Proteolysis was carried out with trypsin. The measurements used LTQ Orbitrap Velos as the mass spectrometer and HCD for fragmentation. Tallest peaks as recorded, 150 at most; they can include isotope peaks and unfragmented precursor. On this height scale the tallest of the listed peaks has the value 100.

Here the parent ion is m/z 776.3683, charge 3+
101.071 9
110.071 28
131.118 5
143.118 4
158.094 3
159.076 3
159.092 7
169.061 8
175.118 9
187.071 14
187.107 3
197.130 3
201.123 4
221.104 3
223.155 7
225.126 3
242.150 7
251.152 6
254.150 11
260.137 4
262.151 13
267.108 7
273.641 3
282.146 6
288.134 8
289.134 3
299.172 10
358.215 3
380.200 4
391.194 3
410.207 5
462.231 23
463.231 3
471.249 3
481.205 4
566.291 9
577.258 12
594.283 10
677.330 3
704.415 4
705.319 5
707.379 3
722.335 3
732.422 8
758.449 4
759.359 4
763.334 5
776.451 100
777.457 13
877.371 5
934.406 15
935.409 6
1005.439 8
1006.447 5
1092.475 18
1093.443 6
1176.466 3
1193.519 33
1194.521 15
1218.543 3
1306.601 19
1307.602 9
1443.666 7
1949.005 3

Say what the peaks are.
m/z 175.118: y1 +R
m/z 262.151: y2 +S
m/z 391.194: y3 +E
m/z 462.231: y4 +A
m/z 577.258: y5 +D
m/z 289.134: y5 2+
m/z 763.334: y6 +W
m/z 934.406: y8 +GN
m/z 1005.439: y9 +A
m/z 1092.475: y10 +S
m/z 1193.519: y11 +T
m/z 1306.601: y12 +L
m/z 1443.666: y13 +H
m/z 722.335: y13 2+
m/z 187.071: b2 +EG
m/z 158.094: y1-NH3
m/z 169.061: b2-H2O
m/z 282.146: b3-H2O
m/z 410.207: b4-H2O
m/z 159.076: a2
m/z 223.155: HL-CO internal
m/z 242.150: LQ internal
m/z 251.152: HL internal
m/z 267.108: EH internal
m/z 299.172: GLQ internal
m/z 481.205: DVEH internal
m/z 101.071: imm Q
m/z 110.071: imm H
m/z 159.092: imm W
m/z 463.231: y4 isotope
m/z 935.409: y8 isotope
m/z 1006.447: y9 isotope
m/z 1194.521: y11 isotope
m/z 1307.602: y12 isotope

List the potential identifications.
EGLQLDVEHLTSAGNWDAESR (prob. 99%)

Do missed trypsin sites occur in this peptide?
Zero missed sites.

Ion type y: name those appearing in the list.
y1, y2, y3, y4, y5, y6, y8, y9, y10, y11, y12 and y13.

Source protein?
Helix-turn-helix domain-containing protein (JK351_18535, A0A8T5C8S0), residues 155 to 175; it is shared, with other genes numbering 1.